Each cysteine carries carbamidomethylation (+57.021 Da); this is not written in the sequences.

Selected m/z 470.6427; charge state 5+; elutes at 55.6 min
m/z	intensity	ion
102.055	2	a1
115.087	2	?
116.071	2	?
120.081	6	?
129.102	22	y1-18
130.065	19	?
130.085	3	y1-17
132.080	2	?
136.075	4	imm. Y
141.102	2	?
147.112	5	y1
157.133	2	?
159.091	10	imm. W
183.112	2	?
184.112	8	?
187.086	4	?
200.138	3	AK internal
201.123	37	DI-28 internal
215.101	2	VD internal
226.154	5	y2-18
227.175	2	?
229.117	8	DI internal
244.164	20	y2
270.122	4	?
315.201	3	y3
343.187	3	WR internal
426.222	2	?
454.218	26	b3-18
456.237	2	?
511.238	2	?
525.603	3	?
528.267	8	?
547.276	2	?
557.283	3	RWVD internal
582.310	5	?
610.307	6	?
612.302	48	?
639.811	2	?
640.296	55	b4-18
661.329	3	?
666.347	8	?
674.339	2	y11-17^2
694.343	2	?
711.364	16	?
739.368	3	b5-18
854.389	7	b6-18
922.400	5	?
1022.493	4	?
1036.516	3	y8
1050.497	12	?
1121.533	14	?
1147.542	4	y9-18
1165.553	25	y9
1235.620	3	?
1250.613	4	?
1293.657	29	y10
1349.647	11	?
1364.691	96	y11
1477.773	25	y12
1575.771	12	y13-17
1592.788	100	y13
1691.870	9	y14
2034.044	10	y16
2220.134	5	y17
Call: EWRWVDIAKECERYLAPK
Confidence: confident
Precursor mass error: +1.5 ppm; Explained intensity: 72%; Bonds covered: 12 of 17; Neutral mass: 2348.177 Da; Residues whose order the peaks leave open: R3-W4, C11-L15

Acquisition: The biological source of the sample is Mus musculus. Conditions of this sample: extract: 80% acetonitrile supernatant, HLB solid phase extraction, reduced and alkylated peptides. Prep note: protease digestion skipped. Tandem mass spectra were obtained on Q Exactive.